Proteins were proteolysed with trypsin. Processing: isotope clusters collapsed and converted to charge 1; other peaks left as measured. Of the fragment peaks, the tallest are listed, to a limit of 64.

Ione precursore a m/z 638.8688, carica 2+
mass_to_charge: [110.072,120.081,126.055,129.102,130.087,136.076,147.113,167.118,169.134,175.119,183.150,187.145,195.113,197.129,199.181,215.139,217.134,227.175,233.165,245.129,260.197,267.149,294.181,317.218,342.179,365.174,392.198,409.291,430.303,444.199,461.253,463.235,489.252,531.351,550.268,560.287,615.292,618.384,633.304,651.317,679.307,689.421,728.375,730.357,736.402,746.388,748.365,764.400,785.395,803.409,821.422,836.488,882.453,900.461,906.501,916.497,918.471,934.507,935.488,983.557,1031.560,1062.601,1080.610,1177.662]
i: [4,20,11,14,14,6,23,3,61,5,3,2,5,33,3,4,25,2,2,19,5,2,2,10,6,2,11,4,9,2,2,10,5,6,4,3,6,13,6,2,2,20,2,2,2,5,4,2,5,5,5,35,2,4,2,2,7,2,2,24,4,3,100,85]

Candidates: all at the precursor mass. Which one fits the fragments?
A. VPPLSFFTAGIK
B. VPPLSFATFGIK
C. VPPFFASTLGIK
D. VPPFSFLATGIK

Final answer: C, VPPFFASTLGIK.

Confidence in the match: 0.99
Fragment matches:
immonium F 120.081
y1-H2O+ 129.102
y1-NH3+ 130.087
y1+ 147.113
int(PP-CO) 167.118
a2+ 169.134
int(TL-CO) 187.145
int(PP) 195.113
b2+ 197.129
int(TL) 215.139
int(PF-CO) 217.134
int(PF) 245.129
y2+ 260.197
b3+ 294.181
y3+ 317.218
int(PPF) 342.179
int(PFF) 392.198
y4+ 430.303
int(PFFA) 463.235
int(PPFF) 489.252
y5+ 531.351
int(PFFAS) 550.268
int(PPFFA) 560.287
y6+ 618.384
int(PFFAST) 651.317
y7+ 689.421
b7-H2O+ 728.375
b7+ 746.388
y8+ 836.488
y9+ 983.557
y10-H2O+ 1062.601
y10+ 1080.610
y11+ 1177.662